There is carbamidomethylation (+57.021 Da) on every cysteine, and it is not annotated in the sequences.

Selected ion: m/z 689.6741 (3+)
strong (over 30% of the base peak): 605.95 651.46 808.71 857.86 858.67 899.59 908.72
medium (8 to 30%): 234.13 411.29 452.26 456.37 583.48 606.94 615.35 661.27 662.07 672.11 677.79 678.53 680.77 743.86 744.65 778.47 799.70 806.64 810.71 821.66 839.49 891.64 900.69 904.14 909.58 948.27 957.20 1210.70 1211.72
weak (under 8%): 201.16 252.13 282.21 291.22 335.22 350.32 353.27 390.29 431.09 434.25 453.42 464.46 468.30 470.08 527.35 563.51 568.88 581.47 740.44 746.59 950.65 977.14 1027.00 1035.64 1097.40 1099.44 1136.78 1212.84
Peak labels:
252.13: b2
353.27: b3
411.29: y7++
452.26: b4
453.42: b4 13C
456.37: y4
563.51: b5-H2O
581.47: b5
605.95: y10++
651.46: y16+++
743.86: y12++
799.70: y13-H2O++
806.64: b13++
808.71: y13++
821.66: y7
839.49: b7-H2O
857.86: y14++ or b7
891.64: b15-H2O++
899.59: y15-H2O++
908.72: y15++
948.27: b16-H2O++
950.65: y8
957.20: b16++
1210.70: y10
1211.72: y10 13C
Match: DK(+8.01)TVEFEPYEHIDGMIK(+8.01) (prob. 99%)
Formula: C80[13C]12H139N17[15N]4O30S | Calculated monoisotopic mass: 2066.0001 Da | Matched intensity: 58% | Bonds covered: 10 of 16 | Source protein: Uncharacterized protein (NWMN_0530, A0A0H3KEM8) | Taxon: Staphylococcus aureus

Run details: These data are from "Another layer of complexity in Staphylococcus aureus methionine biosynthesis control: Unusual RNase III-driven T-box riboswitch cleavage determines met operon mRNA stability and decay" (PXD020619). The sample material stems from Staphylococcus aureus subsp. aureus str. Newman. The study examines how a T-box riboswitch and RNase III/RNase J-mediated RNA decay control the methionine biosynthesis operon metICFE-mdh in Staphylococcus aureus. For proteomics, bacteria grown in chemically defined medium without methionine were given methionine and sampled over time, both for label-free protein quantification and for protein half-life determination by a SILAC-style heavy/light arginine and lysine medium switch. Sample details: strain: Newman; material: cells; medium: chemically defined medium without methionine; treatment: methionine addition after methionine deprivation; dose: 10 mM methionine. Peptides were produced with trypsin as the protease. Expect fragment mass errors of up to 0.5 m/z.